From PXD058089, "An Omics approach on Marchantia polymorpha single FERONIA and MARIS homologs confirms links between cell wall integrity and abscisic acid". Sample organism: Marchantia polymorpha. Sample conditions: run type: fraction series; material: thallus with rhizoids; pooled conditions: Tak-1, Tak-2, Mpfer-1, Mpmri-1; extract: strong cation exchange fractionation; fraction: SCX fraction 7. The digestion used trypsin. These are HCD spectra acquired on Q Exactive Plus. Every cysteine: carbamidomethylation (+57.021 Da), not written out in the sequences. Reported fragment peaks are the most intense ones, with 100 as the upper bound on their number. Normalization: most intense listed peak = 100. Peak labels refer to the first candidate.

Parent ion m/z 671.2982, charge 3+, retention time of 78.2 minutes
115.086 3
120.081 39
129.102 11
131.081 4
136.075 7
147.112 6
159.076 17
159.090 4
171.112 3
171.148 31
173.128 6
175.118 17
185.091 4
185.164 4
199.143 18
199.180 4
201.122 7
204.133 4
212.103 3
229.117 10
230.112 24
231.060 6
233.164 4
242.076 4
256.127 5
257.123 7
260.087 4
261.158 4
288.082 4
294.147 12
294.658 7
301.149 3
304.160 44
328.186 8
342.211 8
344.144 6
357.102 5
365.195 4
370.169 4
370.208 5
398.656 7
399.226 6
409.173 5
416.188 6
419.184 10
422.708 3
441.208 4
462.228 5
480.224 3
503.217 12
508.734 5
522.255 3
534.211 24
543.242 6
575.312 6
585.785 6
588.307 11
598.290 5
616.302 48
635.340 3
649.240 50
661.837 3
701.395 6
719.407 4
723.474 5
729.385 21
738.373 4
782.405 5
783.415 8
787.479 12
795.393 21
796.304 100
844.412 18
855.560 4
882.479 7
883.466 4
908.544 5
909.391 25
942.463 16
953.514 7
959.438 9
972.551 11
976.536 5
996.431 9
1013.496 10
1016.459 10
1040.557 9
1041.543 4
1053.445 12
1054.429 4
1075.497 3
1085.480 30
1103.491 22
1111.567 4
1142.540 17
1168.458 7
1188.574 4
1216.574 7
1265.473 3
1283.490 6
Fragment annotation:
- imm. F, 120.08
- internal SI-CO, 173.13
- y1, 175.12
- internal SI, 201.12
- internal LD, 229.12
- internal DD, 231.06
- internal LF-CO, 233.16
- internal GDS-H2O, 242.08
- internal GDS, 260.09
- internal LF, 261.16
- internal DDG, 288.08
- y2, 304.16
- internal LDD, 344.14
- b7++, 365.20
- y6++, 398.66
- b4, 416.19
- y3, 419.18
- b8++, 422.71
- b9++, 480.22
- b5, 503.22
- b10++, 508.73
- y4, 534.21
- b11-H2O++, 543.24
- a6, 588.31
- b6-H2O, 598.29
- b6, 616.30
- y5, 649.24
- a7, 701.40
- b7, 729.39
- y6, 796.30
- b8, 844.41
- y7, 909.39
- b9, 959.44
- y8, 996.43
- b10, 1016.46
- y9, 1053.45
- a11, 1075.50
- b11-H2O, 1085.48
- b11, 1103.49
- y10, 1168.46
- a12, 1188.57
- b12, 1216.57
- y11, 1283.49
What it could be: {"SRGDSILDDGSLFDDDER": "99%"}
Mods: none; Formula: C81H126N24O36; Calculated mass: 2010.8767 Da; Precursor neutral mass: 2010.873 Da
Another precursor seems to contribute: VVEAFGYLETGR (2+), giving b2 199.14, b3 328.19, y4 462.23, y5 575.31, y6 738.37, y7 795.39, y8 942.46, y9 1013.50, y10 1142.54